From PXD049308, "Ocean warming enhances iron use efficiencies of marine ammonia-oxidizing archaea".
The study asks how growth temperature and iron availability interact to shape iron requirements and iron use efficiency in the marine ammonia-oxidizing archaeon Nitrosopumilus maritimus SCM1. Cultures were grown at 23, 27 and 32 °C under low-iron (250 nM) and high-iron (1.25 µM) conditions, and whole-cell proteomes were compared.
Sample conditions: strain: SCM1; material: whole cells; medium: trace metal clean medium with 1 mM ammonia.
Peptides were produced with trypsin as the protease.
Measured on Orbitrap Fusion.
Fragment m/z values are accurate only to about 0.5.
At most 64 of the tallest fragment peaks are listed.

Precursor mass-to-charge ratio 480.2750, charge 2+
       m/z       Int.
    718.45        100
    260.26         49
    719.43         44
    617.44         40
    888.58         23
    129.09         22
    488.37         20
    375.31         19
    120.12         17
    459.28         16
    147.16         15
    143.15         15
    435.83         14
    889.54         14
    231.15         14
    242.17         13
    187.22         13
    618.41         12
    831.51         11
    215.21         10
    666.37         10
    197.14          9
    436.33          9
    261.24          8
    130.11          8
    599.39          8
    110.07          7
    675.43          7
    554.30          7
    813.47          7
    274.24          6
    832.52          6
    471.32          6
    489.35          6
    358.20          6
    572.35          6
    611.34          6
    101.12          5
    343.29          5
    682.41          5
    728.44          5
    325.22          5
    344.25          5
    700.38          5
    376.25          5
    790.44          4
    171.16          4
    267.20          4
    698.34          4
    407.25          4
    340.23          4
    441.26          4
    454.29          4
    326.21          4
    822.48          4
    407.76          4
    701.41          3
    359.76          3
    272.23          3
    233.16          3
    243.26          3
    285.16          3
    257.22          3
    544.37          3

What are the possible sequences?
AGLTEIDLK
Confidence in the match: confident, 99%

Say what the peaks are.
718.45,y6
260.26,y2
719.43,y6 isotope
617.44,y5
888.58,y8
129.09,b2
488.37,y4
375.31,y3
147.16,y1
435.83,y8-H2O++
889.54,y8 isotope
242.17,b3
618.41,y5 isotope
831.51,y7
599.39,y5-H2O
813.47,b8
832.52,y7 isotope
489.35,y4 isotope
358.20,y3-NH3
101.12,a2
343.29,b4
682.41,b7-H2O
325.22,b4-H2O
700.38,b7
376.25,y3 isotope
454.29,b5-H2O
359.76,y6++

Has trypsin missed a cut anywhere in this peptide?
No site was missed.